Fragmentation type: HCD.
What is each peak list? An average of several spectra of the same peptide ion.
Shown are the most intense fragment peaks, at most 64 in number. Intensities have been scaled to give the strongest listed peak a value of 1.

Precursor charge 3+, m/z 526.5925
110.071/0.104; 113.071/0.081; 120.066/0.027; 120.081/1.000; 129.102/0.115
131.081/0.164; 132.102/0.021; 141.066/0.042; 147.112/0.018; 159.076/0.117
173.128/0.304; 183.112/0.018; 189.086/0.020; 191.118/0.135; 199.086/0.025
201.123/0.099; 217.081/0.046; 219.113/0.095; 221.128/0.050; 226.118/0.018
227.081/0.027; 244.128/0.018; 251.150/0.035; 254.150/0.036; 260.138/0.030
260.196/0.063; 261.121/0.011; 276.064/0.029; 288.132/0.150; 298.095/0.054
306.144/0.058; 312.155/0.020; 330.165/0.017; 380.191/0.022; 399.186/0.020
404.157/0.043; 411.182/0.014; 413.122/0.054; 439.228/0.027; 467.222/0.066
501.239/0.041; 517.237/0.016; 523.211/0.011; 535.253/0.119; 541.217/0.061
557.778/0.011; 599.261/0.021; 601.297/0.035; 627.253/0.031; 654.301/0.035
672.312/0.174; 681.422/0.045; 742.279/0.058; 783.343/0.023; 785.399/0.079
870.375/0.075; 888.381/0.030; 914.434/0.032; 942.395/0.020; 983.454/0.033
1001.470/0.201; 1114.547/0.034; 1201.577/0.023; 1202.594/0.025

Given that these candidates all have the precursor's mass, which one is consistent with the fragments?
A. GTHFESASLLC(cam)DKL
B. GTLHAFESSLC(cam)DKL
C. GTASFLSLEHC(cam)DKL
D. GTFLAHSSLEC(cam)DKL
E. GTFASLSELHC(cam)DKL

Option E, GTFASLSELHC(cam)DKL. Matched b and y ions: 4 for A, 4 for B, 10 for C, 5 for D and 14 for E.

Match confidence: very high, 99%
Fragment annotation: [(132.102, "y1 +L"), (260.196, "y2 +K"), (535.253, "y4 +C(cam)D"), (672.312, "y5 +H"), (785.399, "y6 +L"), (914.434, "y7 +E"), (1001.470, "y8 +S"), (501.239, "y8^2+"), (1114.547, "y9 +L"), (557.778, "y9^2+"), (1201.577, "y10 +S"), (601.297, "y10^2+"), (159.076, "b2 +GT"), (306.144, "b3 +F"), (517.237, "y4-H2O"), (654.301, "y5-H2O"), (983.454, "y8-H2O"), (141.066, "b2-H2O"), (288.132, "b3-H2O"), (131.081, "a2"), (173.128, "internal SL-CO"), (183.112, "internal SL-H2O"), (189.086, "internal SE-CO"), (191.118, "internal FA-CO"), (201.123, "internal SL"), (217.081, "internal SE"), (219.113, "internal FA"), (244.128, "internal DK"), (251.150, "internal LH"), (276.064, "internal C(cam)D"), (298.095, "internal HC(cam)"), (312.155, "internal LSE-H2O"), (330.165, "internal LSE"), (380.191, "internal ELH"), (404.157, "internal C(cam)DK"), (411.182, "internal LHC(cam)"), (413.122, "internal HC(cam)D"), (467.222, "internal SELH"), (541.217, "internal HC(cam)DK"), (110.071, "imm. H"), (120.081, "imm. F"), (1202.594, "y10 isotope")]